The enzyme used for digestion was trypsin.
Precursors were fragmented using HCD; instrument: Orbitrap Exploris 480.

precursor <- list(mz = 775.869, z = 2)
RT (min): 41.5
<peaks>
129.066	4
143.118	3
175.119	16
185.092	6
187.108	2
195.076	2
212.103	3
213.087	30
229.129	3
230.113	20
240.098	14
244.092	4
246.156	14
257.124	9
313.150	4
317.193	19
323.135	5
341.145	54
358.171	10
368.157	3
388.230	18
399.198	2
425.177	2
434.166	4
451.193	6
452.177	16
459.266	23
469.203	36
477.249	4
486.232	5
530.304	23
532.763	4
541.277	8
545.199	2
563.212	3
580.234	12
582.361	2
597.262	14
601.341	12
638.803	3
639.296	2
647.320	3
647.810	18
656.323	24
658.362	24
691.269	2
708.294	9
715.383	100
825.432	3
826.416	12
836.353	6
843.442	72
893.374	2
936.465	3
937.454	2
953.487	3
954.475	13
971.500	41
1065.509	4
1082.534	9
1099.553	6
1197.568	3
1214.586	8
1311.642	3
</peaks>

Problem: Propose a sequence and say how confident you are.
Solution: [Gln->pyro-Glu]-QQPDQQQGGAAAAAAR
Confidence: 0.99

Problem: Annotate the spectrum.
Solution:
- y9, 715.383
- y10, 843.442
- int. QPD, 341.145
- y11, 971.500
- int. QPDQ, 469.203
- int. PD, 213.087
- y14^2, 656.323
- y8, 658.362
- y6, 530.304
- y5, 459.266
- y3, 317.193
- y14-NH3^2, 647.810
- y4, 388.230
- b4, 452.177
- y1, 175.119
- y2, 246.156
- int. PDQQQ, 597.262
- b2, 240.098
- y11-NH3, 954.475
- b5, 580.234
- y7, 601.341
- y10-NH3, 826.416
- b6, 708.294
- y12-NH3, 1082.534
- int. QQ, 257.124
- y13, 1214.586
- b7, 836.353
- y12, 1099.553
- int. PD-CO, 185.092
- int. DQ, 244.092
- int. GA, 129.066
- b4-H2O, 434.166
- y14, 1311.642
- y13-NH3, 1197.568
- a2, 212.103
- y14-H2O^2, 647.320
- b5-NH3, 563.212
- y2-NH3, 229.129
- b8, 893.374
- b6-NH3, 691.269

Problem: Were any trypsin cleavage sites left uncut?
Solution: Count: 0.

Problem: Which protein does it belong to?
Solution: Zinc-ribbon domain-containing protein (Mp_1g20340, A0AAF6AS88), residues 155 to 170; it is shared, with other genes numbering 1.